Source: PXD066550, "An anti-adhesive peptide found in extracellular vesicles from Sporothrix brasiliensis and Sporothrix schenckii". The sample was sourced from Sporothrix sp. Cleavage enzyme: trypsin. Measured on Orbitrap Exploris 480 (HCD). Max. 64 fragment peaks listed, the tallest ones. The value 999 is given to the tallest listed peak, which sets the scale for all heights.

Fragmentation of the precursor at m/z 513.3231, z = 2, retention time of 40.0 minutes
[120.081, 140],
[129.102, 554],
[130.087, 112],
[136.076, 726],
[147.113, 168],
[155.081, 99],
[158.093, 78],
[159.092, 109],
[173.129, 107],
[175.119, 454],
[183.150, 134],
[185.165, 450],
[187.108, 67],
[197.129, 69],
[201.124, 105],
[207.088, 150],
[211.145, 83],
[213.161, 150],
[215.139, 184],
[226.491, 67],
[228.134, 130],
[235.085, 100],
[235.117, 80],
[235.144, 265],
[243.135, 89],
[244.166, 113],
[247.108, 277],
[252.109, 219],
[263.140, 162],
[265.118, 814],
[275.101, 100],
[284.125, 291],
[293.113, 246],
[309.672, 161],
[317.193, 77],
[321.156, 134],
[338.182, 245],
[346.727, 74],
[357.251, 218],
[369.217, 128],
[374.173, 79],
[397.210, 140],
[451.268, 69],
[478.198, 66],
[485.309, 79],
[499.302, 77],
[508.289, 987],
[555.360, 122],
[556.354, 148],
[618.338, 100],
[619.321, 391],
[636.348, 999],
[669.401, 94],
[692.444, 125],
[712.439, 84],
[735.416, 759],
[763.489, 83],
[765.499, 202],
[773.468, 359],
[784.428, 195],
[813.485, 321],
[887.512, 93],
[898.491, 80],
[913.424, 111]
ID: IVTGVAGAPIK (prob. 90%)
Monoisotopic mass: 1024.6281 Da
Intensity explained: 17%
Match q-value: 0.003
Observed mass: 1024.632 Da
Order taken from the database: I1-V2, G4-V5, G7-A8, P9-I10
Ion assignments: 129.102 y1-H2O | 185.165 a2 | 813.485 y9 | 357.251 y3 | 147.113 y1 | 213.161 b2 | 556.354 y6 | 130.087 y1-NH3 | 669.401 b8 | 712.439 y8 | 485.309 y5
Likely interfering peptide: EYVQGIYR [z=2] - 175.119 y1 | 293.113 b2 | 338.182 y2 | 451.268 y3 | 508.289 y4 | 636.348 y5 | 735.416 y6